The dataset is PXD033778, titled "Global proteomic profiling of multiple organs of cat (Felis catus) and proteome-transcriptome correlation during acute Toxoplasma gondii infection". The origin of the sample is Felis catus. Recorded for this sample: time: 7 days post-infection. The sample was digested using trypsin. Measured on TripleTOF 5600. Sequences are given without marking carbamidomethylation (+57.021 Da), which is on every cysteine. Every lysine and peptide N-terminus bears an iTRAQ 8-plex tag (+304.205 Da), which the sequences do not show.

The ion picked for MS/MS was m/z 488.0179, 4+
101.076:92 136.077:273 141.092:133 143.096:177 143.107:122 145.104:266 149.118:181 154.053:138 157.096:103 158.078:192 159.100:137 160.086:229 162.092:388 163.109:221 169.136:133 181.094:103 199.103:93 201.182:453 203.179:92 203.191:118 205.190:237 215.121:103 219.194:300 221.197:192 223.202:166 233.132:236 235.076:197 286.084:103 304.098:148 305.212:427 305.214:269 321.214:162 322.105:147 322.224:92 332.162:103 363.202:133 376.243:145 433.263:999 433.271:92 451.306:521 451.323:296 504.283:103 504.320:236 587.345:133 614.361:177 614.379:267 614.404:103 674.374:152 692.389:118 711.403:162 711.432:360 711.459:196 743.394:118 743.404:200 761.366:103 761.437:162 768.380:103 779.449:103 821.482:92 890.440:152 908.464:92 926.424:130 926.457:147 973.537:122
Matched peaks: y1 +K = 451.323 | y2 +Y = 614.379 | y3 +P = 711.432 | b1 +Q = 433.271 | b4 +ATS = 692.389 | b6 +SM[Oxidation] = 926.457 | y4-H2O = 821.482 | b3-H2O = 587.345 | b4-H2O = 674.374 | immonium Y = 136.077 | intact tag = 305.212
Possible identities:
  QATSSM[Oxidation]LAQPYK (0.99)
PTMs: oxidation on M6
Molecular formula: C71[13C]14H141N21[15N]2O26S
Share of listed intensity explained: 19%
Cleavages seen: 6 of 11
Source protein: Complement C3 (C3, A0ABI8ASK7)
Protein positions: 435-446
Protein's organism: Felis catus
Observed mass: 1948.042 Da
Order not fixed by the main ion series: A2-S4, S5-M6, L7-Q9